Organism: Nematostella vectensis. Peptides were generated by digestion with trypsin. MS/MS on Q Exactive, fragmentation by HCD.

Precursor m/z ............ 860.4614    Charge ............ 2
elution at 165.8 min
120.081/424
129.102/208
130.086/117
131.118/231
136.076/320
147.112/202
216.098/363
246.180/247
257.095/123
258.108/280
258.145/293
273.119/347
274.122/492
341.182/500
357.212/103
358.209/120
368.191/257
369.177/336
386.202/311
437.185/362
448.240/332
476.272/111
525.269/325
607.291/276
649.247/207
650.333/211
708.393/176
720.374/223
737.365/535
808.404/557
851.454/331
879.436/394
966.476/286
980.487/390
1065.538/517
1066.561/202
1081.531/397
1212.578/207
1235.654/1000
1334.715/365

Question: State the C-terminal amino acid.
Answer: Residue: lysine (K).

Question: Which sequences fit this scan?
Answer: {"QSGLVGLVEEFISDVK": "99%"}

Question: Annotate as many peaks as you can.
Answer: 147.112 -> y1 +K, 246.180 -> y2 +V, 448.240 -> y4 +SD, 708.393 -> y6 +FI, 966.476 -> y8 +EE, 1065.538 -> y9 +V, 1235.654 -> y11 +GL, 1334.715 -> y12 +V, 216.098 -> b2 +QS, 273.119 -> b3 +G, 386.202 -> b4 +L, 129.102 -> y1-H2O, 130.086 -> y1-NH3, 368.191 -> b4-H2O, 369.177 -> b4-NH3, 525.269 -> b6-NH3, 358.209 -> a4, 851.454 -> precursor-H2O(2+), 258.145 -> internal SGL, 357.212 -> internal SGLV, 120.081 -> F immonium

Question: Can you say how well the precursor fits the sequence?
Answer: A theoretical m/z of 860.4618 puts the error at -0.5 ppm.

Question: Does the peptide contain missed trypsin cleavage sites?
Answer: Missed sites: 0.

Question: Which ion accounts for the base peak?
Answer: m/z 1235.654 is assigned as y11, that is, the last 11 residues (GLVEEFISDVK), charge 1+.